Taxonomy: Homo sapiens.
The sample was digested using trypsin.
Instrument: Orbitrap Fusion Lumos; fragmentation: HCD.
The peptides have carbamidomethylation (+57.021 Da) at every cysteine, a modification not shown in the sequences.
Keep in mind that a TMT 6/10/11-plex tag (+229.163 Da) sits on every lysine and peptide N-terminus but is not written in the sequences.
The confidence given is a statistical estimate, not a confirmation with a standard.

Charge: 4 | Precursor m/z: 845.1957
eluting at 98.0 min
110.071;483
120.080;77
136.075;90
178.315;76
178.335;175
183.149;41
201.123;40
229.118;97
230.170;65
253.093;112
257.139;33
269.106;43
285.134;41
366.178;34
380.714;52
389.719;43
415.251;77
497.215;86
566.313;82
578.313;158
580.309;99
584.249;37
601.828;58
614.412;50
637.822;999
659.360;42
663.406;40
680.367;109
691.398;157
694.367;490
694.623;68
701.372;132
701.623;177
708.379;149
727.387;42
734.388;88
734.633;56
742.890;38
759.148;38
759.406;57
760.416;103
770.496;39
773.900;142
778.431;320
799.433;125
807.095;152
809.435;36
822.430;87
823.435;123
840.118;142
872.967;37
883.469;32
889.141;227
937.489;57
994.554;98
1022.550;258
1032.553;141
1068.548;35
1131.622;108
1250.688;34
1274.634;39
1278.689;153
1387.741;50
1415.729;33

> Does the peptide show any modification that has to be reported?
The answer is no.

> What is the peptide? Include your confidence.
GQYISPFHDIPIYADKDVFHMVVEV [confident]

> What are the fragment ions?
809.435 [y(12)^2], 415.251 [b(2) +GQ], 578.313 [b(3) +Y], 691.398 [b(4) +I], 778.431 [b(5) +S], 1022.550 [b(7) +PF], 580.309 [b(8)^2 +H], 1274.634 [b(9) +D], 637.822 [b(9)^2], 694.367 [b(10)^2 +I], 742.890 [b(11)^2 +P], 799.433 [b(12)^2 +I], 807.095 [b(17)^3], 840.118 [b(18)^3 +V], 889.141 [b(19)^3 +F], 229.118 [y(2)-18], 760.416 [b(5)-18], 663.406 [a(4)], 994.554 [a(7)], 201.123 [int. IS], 253.093 [int. HD], 257.139 [int. FH-28], 269.106 [int. HM], 285.134 [int. FH], 366.178 [int. HDI], 497.215 [int. PFHD], 659.360 [int. ADKD], 110.071 [imm H], 120.080 [imm F], 136.075 [imm Y], 230.170 [tag ion]

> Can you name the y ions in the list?
y12.

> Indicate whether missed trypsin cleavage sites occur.
1 skipped, after K16.